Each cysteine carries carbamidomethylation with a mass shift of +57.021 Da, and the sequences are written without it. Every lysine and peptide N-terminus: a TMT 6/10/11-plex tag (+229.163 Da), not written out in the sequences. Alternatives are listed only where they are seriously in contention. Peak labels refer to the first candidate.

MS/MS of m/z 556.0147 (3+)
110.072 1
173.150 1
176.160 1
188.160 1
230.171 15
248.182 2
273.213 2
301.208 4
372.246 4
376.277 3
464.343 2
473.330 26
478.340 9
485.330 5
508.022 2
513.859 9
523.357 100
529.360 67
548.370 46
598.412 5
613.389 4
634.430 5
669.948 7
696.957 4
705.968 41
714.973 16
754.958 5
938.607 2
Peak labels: 230.171: tag ion, 273.213: a1, 301.208: b1, 372.246: b2, 376.277: y1, 473.330: y2, 478.340: b5^2, 485.330: b3, 513.859: b6^2, 523.357: p-98^3, 548.370: b7-98^2, 598.412: b4, 613.389: y4-98, 634.430: y8-98^2
Plausible peptides:
- AALLKAS[Phospho]PK 99%
Mods: phosphorylation on S7; Share of listed intensity explained: 61%; Cleavages seen: 8 of 8; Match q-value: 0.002; Taxon: Homo sapiens; Neutral mass: 1665.022 Da; Residues the ladder does not order: none

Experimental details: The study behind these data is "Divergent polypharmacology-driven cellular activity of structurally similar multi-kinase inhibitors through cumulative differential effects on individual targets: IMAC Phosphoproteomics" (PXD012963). Sample: Homo sapiens. Sample conditions: strain: NCI-H1155; material: cells; health: lung cancer cell line; dose: 1 µM; time: 3 h; extract: IMAC phosphopeptide enrichment; tmt channels: DMSO vehicle, foretinib, cabozantinib (duplicates each). For digestion, trypsin was used. MS used: Q Exactive.